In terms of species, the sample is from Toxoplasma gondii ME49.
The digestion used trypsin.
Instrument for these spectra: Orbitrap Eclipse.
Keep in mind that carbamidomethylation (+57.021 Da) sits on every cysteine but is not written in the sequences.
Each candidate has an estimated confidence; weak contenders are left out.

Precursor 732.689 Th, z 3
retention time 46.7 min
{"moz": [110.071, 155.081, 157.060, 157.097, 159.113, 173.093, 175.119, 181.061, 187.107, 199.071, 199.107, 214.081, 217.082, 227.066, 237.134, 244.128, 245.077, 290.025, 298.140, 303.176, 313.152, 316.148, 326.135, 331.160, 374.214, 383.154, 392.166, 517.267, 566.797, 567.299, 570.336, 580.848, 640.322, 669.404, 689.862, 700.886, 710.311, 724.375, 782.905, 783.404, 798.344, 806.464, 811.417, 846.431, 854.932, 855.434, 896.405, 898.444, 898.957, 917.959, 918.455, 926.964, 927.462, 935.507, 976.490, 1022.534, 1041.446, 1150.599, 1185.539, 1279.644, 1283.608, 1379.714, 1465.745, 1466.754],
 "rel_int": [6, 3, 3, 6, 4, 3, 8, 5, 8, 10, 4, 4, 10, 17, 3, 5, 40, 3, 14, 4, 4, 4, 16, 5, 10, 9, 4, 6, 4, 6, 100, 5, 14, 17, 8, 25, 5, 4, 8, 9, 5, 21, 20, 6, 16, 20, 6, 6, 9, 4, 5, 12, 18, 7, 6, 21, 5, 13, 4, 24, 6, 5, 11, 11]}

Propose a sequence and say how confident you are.
EDVGSSGVSVEQSEHVPVAGAR - very strong

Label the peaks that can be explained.
ion	m/z
imm(H)	110.07
int(VG)	157.10
int(VS-CO)	159.11
y1+	175.12
int(VS)	187.11
a2+	217.08
b2-H2O+	227.07
int(HV)	237.13
int(VGS)	244.13
b2+	245.08
y3+	303.18
a3+	316.15
b3-H2O+	326.14
int(VGSS)	331.16
y4+	374.21
b4-H2O+	383.15
y11-H2O++	566.80
y6+	570.34
y12++	640.32
y7+	669.40
y13++	689.86
y14-H2O++	724.38
y15++	782.91
y15++ iso1	783.40
y8+	806.46
y16++	811.42
y17-NH3++	846.43
y17++	854.93
y17++ iso1	855.43
y18++	898.44
y19-H2O++	917.96
y19-NH3++	918.46
y19++	926.96
y19++ iso1	927.46
y9+	935.51
y20++	976.49
y10+	1022.53
y11+	1150.60
y12+	1279.64
y14+	1465.75
y14+ iso1	1466.75

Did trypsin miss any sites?
It has none.

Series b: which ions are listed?
b2.

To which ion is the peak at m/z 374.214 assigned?
What appears at m/z 374.214 is y4+, namely the last 4 residues (AGAR), charge 1+.

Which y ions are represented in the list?
y1, y3, y4, y6, y7, y8, y9, y10, y11, y12, y13, y14, y15, y16, y17, y18, y19 and y20.